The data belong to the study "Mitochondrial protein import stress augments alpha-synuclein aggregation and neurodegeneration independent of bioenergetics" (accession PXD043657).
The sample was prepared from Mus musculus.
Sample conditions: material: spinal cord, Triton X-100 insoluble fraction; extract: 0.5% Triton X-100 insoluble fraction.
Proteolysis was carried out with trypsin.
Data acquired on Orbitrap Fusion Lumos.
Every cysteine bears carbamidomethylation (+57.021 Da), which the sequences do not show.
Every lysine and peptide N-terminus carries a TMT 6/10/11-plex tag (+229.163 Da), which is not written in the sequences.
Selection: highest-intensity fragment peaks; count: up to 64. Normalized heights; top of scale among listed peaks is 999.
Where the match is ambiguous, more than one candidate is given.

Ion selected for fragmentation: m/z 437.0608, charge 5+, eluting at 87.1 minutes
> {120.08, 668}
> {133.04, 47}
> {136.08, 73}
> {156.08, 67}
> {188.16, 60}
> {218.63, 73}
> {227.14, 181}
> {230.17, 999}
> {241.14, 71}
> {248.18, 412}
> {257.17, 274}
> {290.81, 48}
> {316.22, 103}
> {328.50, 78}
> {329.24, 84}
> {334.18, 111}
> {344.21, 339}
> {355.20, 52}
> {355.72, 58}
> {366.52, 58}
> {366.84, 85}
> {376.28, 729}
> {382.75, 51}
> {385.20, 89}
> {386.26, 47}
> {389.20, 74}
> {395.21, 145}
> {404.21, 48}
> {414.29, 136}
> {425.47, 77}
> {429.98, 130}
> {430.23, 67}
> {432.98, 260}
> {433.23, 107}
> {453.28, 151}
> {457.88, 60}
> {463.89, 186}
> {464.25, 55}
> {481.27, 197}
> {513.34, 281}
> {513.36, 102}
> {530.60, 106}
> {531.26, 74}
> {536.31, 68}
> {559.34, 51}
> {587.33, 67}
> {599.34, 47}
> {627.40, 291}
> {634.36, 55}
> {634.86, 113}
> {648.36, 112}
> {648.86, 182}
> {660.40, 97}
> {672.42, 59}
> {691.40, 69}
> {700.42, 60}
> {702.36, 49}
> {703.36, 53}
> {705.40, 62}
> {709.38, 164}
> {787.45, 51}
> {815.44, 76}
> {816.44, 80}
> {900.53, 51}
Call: NHLDYRPVALLFHK
Probability: 99%
Alternative assignments: -
Modified residues: only the fixed ones
Chemical formula: C97[13C]8H163N25[15N]2O23
Monoisotopic mass: 2180.2624 Da
Share of listed intensity explained: 49%
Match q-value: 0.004
Protein: Phosphatidylinositol 3,4,5-trisphosphate 3-phosphatase and dual-specificity protein phosphatase PTEN (Pten, O08586)
Residues: 184-197
Order taken from the database: L3-D4, Y5-A9
Peak annotations:
  120.08 immonium F
  136.08 immonium Y
  230.17 cleaved tag
  241.14 b2++
  257.17 y2++
  316.22 a1
  344.21 b1
  355.20 b4++
  376.28 y1
  453.28 a2
  464.25 b2-NH3
  481.27 b2
  513.34 y2
  648.36 b9++
  660.40 y3
  709.38 b4